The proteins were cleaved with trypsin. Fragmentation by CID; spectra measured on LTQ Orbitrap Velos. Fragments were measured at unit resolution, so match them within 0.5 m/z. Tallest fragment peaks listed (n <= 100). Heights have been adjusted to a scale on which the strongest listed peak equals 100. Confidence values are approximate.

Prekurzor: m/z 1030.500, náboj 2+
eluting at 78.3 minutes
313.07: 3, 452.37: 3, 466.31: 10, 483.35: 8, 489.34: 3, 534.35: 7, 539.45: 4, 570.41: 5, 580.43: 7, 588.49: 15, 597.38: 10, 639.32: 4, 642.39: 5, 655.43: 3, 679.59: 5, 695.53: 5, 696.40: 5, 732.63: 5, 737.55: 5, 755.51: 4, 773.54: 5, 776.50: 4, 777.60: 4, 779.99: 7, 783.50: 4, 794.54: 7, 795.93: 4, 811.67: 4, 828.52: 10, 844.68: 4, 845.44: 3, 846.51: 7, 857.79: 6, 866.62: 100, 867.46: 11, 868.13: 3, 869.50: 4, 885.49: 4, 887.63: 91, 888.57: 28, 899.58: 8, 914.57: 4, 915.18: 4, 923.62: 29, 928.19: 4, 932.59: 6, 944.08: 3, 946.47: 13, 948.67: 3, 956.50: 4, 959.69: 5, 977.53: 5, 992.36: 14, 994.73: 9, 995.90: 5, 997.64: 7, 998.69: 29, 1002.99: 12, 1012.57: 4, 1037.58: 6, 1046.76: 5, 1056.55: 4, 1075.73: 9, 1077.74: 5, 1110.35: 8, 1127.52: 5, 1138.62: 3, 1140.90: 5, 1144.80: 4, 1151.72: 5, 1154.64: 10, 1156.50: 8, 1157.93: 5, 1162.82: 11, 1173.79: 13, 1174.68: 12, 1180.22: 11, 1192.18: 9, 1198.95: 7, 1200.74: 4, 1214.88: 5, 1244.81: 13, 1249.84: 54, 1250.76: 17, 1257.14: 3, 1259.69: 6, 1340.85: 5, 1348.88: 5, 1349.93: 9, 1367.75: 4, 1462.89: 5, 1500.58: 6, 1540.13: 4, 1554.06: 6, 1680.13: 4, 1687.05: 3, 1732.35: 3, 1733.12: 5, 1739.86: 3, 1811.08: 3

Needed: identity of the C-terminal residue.
K = lysine.

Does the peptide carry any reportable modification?
The answer is no.

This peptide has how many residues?
The peptide has 20 residues.

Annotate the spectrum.
b5-NH3 466.31
b5 483.35
y5 489.34
b6-H2O 580.43
y6 588.49
b7-NH3 695.53
y8-NH3 773.54
a8 783.50
b8-NH3 794.54
b8 811.67
y17++ 866.62
y9 887.63
y9 isotope 888.57
y18++ 923.62
y10-H2O 997.64
y10-NH3 998.69
y11-H2O 1144.80
y11 1162.82
b11 1173.79
b11 isotope 1174.68
y12 1249.84
y12 isotope 1250.76
b13-NH3 1340.85
y13 1348.88
y14 1462.89

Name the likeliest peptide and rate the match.
1. TLNPGDNVSFQPSDVGGEVK | 99%